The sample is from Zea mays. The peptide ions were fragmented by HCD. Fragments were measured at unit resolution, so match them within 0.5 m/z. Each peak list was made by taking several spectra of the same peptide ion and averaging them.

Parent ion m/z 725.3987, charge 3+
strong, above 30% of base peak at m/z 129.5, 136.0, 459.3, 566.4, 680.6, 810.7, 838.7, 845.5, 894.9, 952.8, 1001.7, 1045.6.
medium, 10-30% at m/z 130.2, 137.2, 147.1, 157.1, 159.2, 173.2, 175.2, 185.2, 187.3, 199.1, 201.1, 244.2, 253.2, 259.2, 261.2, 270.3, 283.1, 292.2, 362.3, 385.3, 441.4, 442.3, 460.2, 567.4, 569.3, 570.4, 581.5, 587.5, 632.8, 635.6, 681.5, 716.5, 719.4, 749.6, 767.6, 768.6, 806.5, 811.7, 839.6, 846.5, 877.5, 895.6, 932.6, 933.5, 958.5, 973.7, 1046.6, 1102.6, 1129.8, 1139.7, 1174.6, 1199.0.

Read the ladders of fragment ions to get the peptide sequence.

A neutral mass of 2173.174 Da follows from the precursor at m/z 725.3987 with charge 3+.

From the C-terminus, the y series, with water plus one proton (19.018) as its origin:
y1 147.1: +128.1 = K/Q
y2 261.2: +114.1 = N
y3 362.3: +101.1 = T
y4 459.3: +97.0 = P
y6 716.5: +257.2 = a gap (could be A + W, or E + K/Q, or R + T, in either order)
y7 845.5: +129.0 = E
y8 958.5: +113.0 = L/I
y9 1045.6: +87.1 = S
From the last y ion up to MH+: 1128.6 = an unresolved gap

b-ion series, N-terminus onward, starting at 1.007 (a proton):
b2 270.3: +269.3 = a gap (could be L/I + R, in either order)
b? 581.5: +311.2 = an unresolved gap
b? 680.6: +99.1 = V
b? 767.6: +87.0 = S
b? 838.7: +71.1 = A
b? 1001.7: +163.0 = Y
b? 1129.8: +128.1 = K/Q

Putting the steps together: [269.3 Da][311.2 Da]VSAY(K/Q)SLE[257.2 Da]PTN(K/Q). This is not a full sequence. L is written for L/I.

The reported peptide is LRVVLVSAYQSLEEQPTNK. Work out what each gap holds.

- LR: calculated 269.185, observed 269.3
- VVL: calculated 311.221, observed 311.2
- EQ: calculated 257.101, observed 257.2
The peptide's calculated mass is 2173.174 Da.

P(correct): 0.99
Matched peaks: b2^2 at 136.0 | y4 at 459.3 | b8 at 838.7 | y7 at 845.5 | y17^2 at 952.8 | y9 at 1045.6 | b9 at 1001.7 | b6 at 680.6 | a8 at 810.7 | y6 at 716.5 | b7 at 767.6 | b8 13C at 839.6 | b3^2 at 185.2 | y5-NH3 at 570.4 | y2 at 261.2 | y1 at 147.1 | b2 at 270.3 | b7-H2O at 749.6 | y4 13C at 460.2 | b5 at 581.5 | b10 at 1129.8 | y9 13C at 1046.6 | y10^2 or y5 at 587.5 | y7 13C at 846.5 | y5-H2O at 569.3 | y3 at 362.3 | b6 13C at 681.5 | y1-NH3 at 130.2 | y2-NH3 at 244.2 | y8 at 958.5